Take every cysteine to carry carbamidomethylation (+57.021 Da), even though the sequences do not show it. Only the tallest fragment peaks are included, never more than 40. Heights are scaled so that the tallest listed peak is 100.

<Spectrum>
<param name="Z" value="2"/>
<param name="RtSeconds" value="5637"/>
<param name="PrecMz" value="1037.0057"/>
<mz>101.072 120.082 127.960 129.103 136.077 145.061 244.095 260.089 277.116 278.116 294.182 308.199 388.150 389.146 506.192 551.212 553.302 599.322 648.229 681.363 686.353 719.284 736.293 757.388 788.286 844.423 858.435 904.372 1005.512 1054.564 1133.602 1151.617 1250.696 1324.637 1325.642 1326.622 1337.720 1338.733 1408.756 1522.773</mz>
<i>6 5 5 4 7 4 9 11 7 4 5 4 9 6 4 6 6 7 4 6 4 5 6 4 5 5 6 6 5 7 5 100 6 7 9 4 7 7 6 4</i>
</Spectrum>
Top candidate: SGDQYNASVPPLYQSATFK
Conf.: 99%
Molecular formula: C93H137N23O31
Error: +5.7 ppm
Explained intensity: 76%
Bonds covered: 13 of 18
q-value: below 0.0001
Protein: Cystathionine beta-lyase (CAALFM_C200390CA, Q5ACX5)
Measured neutral mass: 2071.997 Da
Residues whose order the peaks leave open: S1-G2, P11-L12, S15-T17, F18-K19
Peak annotations:
mz,ion
294.182,y2
553.302,y5
681.363,y6
844.423,y7
1054.564,y9
1151.617,y10
1250.696,y11
1337.720,y12
1408.756,y13
145.061,b2
260.089,b3
388.150,b4
551.212,b5
736.293,b7
129.103,y1-H2O
1133.602,y10-H2O
648.229,b6-NH3
244.095,internal-DQ
278.116,internal-YN
308.199,internal-PPL
599.322,internal-PPLYQ
686.353,internal-PPLYQS
101.072,immonium Q
120.082,immonium F
136.077,immonium Y
1338.733,y12 isotope

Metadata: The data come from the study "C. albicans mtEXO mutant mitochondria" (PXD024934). Sample: Candida albicans. Recorded for this sample: material: isolated mitochondria; extract: FASP trypsin digest. Protease used: trypsin. For these measurements the instrument was LTQ Orbitrap Elite and fragmentation was done by HCD.